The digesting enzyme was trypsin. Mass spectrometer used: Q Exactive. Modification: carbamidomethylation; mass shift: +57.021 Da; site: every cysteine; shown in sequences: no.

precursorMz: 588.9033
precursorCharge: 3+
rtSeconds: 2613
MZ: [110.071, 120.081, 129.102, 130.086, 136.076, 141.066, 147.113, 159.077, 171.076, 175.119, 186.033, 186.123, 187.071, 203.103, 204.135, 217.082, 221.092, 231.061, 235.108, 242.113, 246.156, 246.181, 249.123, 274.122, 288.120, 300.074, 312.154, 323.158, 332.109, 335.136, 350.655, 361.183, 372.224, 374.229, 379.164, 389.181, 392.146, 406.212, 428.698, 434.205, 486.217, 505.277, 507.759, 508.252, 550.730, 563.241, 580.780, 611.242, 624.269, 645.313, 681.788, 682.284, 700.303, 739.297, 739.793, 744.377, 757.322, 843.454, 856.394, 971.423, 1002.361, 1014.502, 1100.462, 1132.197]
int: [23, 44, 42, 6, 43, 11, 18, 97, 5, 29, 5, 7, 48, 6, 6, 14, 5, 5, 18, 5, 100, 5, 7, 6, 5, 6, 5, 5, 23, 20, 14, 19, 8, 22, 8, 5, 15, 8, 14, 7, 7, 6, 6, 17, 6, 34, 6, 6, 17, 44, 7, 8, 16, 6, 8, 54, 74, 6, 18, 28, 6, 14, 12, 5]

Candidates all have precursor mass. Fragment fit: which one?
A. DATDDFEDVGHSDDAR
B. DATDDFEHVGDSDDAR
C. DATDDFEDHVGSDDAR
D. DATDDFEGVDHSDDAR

A fits best. b and y ions with a match: 19 for A, 13 for B, 15 for C and 15 for D.

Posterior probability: 99%
What each peak is:
m/z 110.071: H immonium
m/z 120.081: F immonium
m/z 159.077: a2
m/z 175.119: y1
m/z 187.071: b2
m/z 217.082: internal TD
m/z 231.061: internal DD
m/z 246.156: y2
m/z 288.120: b3
m/z 332.109: internal TDD
m/z 350.655: y6^2
m/z 361.183: y3
m/z 379.164: y7^2
m/z 392.146: internal DFE
m/z 428.698: y8^2
m/z 486.217: y9^2
m/z 550.730: y10^2
m/z 563.241: y5
m/z 624.269: y11^2
m/z 681.788: y12^2
m/z 682.284: y6-18
m/z 700.303: y6
m/z 739.297: y13^2
m/z 739.793: y13^2 iso1
m/z 757.322: y7
m/z 856.394: y8
m/z 971.423: y9
m/z 1100.462: y10